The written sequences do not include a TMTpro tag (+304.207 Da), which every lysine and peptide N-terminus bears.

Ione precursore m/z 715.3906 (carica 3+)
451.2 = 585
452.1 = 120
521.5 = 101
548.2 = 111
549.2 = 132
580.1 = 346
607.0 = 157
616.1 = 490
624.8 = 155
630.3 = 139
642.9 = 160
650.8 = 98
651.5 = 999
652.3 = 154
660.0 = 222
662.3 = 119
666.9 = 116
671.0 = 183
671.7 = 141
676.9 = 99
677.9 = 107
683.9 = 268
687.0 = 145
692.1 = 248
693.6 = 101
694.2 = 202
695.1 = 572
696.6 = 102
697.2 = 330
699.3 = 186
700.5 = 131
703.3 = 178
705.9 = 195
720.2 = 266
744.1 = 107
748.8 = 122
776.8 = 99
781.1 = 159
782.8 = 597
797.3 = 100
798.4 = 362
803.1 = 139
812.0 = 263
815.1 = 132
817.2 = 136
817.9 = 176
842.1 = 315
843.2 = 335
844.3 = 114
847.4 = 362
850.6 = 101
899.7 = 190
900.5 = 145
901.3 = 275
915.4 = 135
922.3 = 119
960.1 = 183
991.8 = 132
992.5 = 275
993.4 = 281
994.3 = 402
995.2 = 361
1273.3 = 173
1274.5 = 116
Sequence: RGEPVPGSFAFDEK (confidence 99%)
Modifications: only the fixed ones; Molecular formula: C85[13C]14H152N20[15N]4O28; Theoretical neutral mass: 2143.1559 Da; Mass error: -2.8 ppm; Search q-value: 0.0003; Precursor neutral mass: 2143.150 Da; Order not shown by the fragments: R1-P4, P6-F9
Marked peaks:
* 451.2 = y1
* 452.1 = y1 13C
* 580.1 = y2
* 616.1 = b9^2
* 651.5 = y9^2 or b10^2
* 695.1 = y3
* 744.1 = b4
* 782.8 = b12^2
* 842.1 = y4
* 843.2 = b5
* 844.3 = b5 13C
* 847.4 = b13^2
* 922.3 = b6-H2O

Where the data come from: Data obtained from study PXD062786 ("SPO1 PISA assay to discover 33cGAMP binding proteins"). Organism of origin: Bacillus phage SPO1. Experimental condition: material: phage-infected cell lysate; extract: soluble protein after heat treatment (PISA); multiplexed conditions: buffer control, 3′3′-cGAMP 200 µM, 3′3′-cGG 200 µM; heat gradient 48–58 °C. enzyme=trypsin. Instrument used: Orbitrap Eclipse. Fragmentation used: CID. The fragment scans are low resolution (about ±0.5 m/z).